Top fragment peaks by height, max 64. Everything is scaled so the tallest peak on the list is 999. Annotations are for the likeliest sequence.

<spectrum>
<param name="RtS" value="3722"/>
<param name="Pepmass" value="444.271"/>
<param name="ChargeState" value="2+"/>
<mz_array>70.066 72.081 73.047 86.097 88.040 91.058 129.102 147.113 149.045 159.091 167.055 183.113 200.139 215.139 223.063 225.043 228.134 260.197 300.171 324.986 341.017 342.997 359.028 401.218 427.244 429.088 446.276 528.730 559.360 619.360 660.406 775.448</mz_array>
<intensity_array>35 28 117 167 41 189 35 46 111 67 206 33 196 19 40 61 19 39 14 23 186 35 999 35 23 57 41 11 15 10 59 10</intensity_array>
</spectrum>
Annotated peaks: 147.11: y1, 260.20: y2, 446.28: y3, 559.36: y4, 660.41: y5, 228.13: b2, 129.10: y1-H2O, 200.14: a2, 401.22: internal-TLW, 86.10: imm. L/I, 159.09: imm. W
Peptide matches:
* NITLWLK	0.99
Modifications: none | Chemical formula: C43H70N10O10 | Monoisotopic mass: 886.5276 Da | Backbone bonds with an ion: 5 of 6 | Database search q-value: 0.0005 | Precursor neutral mass: 886.527 Da

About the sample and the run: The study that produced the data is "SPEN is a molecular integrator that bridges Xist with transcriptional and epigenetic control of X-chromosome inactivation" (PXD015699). The specimen is from Mus musculus. The sample: material: nuclear extract; extract: GFP-trap immunoprecipitate. The digest was prepared with trypsin. The instrument was Q Exactive HF-X, and the fragmentation method was HCD.